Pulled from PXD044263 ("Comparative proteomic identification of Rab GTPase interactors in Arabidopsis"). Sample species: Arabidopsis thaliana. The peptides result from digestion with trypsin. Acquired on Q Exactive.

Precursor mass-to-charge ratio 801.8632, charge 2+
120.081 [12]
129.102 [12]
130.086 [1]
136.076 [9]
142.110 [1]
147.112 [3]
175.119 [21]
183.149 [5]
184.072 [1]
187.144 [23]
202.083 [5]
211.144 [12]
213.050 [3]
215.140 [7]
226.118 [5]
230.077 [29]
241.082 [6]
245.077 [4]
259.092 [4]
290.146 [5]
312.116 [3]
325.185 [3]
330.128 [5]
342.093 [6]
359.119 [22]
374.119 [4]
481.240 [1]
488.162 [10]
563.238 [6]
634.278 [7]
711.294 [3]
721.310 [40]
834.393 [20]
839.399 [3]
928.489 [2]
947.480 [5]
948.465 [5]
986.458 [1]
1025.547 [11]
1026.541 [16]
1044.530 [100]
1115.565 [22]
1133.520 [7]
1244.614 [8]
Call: NDEEAPLISASGEDR - confident
Mods: none
Formula: C64H103N19O29
Theoretical neutral mass: 1601.7169 Da
Matched intensity: 74%
Bonds covered: 11 of 14
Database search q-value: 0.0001
Precursor neutral mass: 1601.712 Da
Order taken from the database: N1-D2, S11-E13
Fragment assignments: [(175.119, "y1"), (290.146, "y2"), (563.238, "y5"), (634.278, "y6"), (721.310, "y7"), (834.393, "y8"), (947.480, "y9"), (1044.530, "y10"), (1115.565, "y11"), (1244.614, "y12"), (230.077, "b2"), (359.119, "b3"), (488.162, "b4"), (213.050, "b2-NH3"), (342.093, "b3-NH3"), (202.083, "a2"), (183.149, "internal-PL-CO"), (211.144, "internal-PL"), (241.082, "internal-EE-H2O"), (245.077, "internal-DE"), (259.092, "internal-EE"), (312.116, "internal-EEA-H2O"), (330.128, "internal-EEA"), (374.119, "internal-DEE")]